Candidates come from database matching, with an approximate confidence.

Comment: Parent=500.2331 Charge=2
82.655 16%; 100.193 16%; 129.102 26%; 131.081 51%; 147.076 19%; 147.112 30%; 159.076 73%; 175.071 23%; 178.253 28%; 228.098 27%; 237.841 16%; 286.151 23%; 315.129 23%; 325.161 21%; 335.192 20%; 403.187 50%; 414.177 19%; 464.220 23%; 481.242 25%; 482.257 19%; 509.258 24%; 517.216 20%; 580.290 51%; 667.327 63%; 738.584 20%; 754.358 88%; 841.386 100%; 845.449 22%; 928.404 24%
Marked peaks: 147.11 [y(1) +K], 335.19 [y(3) +ST], 509.26 [y(5) +SS], 580.29 [y(6) +A], 667.33 [y(7) +S], 754.36 [y(8) +S], 841.39 [y(9) +S], 928.40 [y(10) +S], 159.08 [b(2) +AS], 129.10 [y(1)-H2O], 325.16 [y(7)-H2O^2], 228.10 [b(3)-H2O], 315.13 [b(4)-H2O], 131.08 [a(2)], 147.08 [int(SS-CO)], 175.07 [int(SS)]
Best hit: ASSSSASSSTK (confidence 99%)
Modified residues: none; Elemental formula: C37H66N12O20; Calculated monoisotopic mass: 998.4516 Da; Mass error: +0.0 ppm; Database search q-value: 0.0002; Observed mass: 998.452 Da

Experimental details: Yeast (Saccharomyces cerevisiae) strains expressing HA-tagged Tom40 or a Tom40-18 variant were compared with a pdr5-deletion strain carrying the empty p426-ADH vector, four replicates each. The design likely probes proteins associated with the mitochondrial outer membrane translocase Tom40. Sample conditions: organism: Saccharomyces cerevisiae. Cleavage enzyme: trypsin. Fragmentation type: HCD.